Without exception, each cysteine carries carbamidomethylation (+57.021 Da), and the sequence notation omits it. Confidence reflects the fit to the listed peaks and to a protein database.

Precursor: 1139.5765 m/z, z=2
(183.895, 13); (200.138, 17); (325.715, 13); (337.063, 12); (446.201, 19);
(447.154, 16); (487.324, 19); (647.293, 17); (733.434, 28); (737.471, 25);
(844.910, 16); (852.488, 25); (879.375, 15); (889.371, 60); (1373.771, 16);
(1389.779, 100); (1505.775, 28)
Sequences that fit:
  AKMDAEQDPNVQVDHLNLLK, probability 90%
Formula: C97H160N28O33S | Calculated monoisotopic mass: 2277.1423 Da | Precursor mass error: -1.7 ppm | Matched intensity: 64% | Bonds covered: 6 of 19 | Protein match: Nucleobindin-1 (NUCB1, Q02818) | Residues: 117-136 | Precursor neutral mass: 2277.138 Da | Order taken from the database: A1-K2, M3-D4, A5-D8, P9-V13, H15-L16, N17-K20
Peak identities:
(183.895, 13) "?"; (200.138, 17) "b2"; (325.715, 13) "?"; (337.063, 12) "?"; (446.201, 19) "b4";
(447.154, 16) "MDAE internal"; (487.324, 19) "y4"; (647.293, 17) "?"; (733.434, 28) "?"; (737.471, 25) "y6";
(844.910, 16) "?"; (852.488, 25) "y7"; (879.375, 15) "?"; (889.371, 60) "b8"; (1373.771, 16) "?";
(1389.779, 100) "y12"; (1505.775, 28) "?"

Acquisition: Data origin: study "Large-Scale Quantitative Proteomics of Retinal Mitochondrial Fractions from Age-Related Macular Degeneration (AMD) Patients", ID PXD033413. The analysed material came from Homo sapiens. RPE pellets freeze/thawed, differential centrifugation to organelle-enriched fraction; surfactant cocktail extraction, precipitation, on-pellet tryptic digestion; nano-LC (65 cm C18, 180 min) Orbitrap Fusion Lumos DDA, HCD, 240k MS1 (IonStar label-free). The sample: material: retinal pigment epithelium, organelle-enriched fraction; clinical group: early AMD (Minnesota Grading System stage 2). Protease for the digest: trypsin. The instrument was Orbitrap Fusion Lumos.